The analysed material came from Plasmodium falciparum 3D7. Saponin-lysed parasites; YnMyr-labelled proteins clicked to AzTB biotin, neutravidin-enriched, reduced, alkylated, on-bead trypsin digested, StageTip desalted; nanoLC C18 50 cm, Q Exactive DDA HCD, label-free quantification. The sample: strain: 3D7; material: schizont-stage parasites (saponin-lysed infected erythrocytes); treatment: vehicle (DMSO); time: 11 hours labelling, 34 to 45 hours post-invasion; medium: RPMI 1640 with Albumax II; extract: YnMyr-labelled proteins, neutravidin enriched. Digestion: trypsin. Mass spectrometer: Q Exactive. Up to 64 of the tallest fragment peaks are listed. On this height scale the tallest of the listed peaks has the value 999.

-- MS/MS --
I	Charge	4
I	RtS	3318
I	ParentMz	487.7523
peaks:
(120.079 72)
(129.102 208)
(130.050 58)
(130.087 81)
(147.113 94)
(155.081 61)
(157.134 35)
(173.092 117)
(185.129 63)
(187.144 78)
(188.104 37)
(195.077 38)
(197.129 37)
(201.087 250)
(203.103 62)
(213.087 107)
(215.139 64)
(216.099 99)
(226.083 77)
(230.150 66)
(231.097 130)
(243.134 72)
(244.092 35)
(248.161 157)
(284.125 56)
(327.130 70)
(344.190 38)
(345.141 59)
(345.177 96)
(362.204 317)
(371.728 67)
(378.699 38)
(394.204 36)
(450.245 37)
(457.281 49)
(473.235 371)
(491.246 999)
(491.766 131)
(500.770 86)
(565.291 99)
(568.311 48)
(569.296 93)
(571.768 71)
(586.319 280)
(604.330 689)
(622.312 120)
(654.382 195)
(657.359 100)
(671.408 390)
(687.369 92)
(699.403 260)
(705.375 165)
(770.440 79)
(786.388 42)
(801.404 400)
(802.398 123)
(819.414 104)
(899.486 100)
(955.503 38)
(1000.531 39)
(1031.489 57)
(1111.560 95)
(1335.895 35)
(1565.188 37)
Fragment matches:
491.246: y_4
604.330: y_5
801.404: y_7-H2O
671.408: a_6
473.235: y_4-H2O
362.204: y_3
586.319: b_5
699.403: b_6
201.087: EA internal
129.102: b_2++
705.375: y_6
248.161: y_2
491.766: b_9-H2O++
231.097: ET internal
802.398: y_7-NH3
622.312: b_11++
173.092: y_3-NH3++
213.087: ET-H2O internal
819.414: y_7
899.486: b_8
565.291: b_10++
216.099: NT internal
345.177: y_3-NH3
1111.560: b_10-H2O
147.113: y_1
569.296: b_5-NH3
687.369: y_6-H2O
500.770: b_9++
130.087: y_1-NH3
770.440: b_7
187.144: TL-CO internal
226.083: EN-H2O internal
243.134: EI internal
327.130: TEN-H2O internal
230.150: y_2-H2O
215.139: TL internal
185.129: IA internal
203.103: ET-CO internal
345.141: TEN internal
457.281: b_4
568.311: b_5-H2O
1000.531: b_9
344.190: y_3-H2O
450.245: b_8++
188.104: NT-CO internal
197.129: TL-H2O internal
244.092: EN internal
157.134: IA-CO internal
Rank 1: KKEAEIAETENTLENTK
Confidence in the match: 99%
Could also be: none found
PTMs: none
Chemical formula: C81H138N22O33
Calculated mass: 1946.9797 Da
Precursor error: +0.2 ppm
Bond coverage: 14 of 16
Protein: Merozoite surface protein 1 (MSP1, Q8I0U8)
Neutral mass: 1946.980 Da
Residues the ladder does not order: E3-A4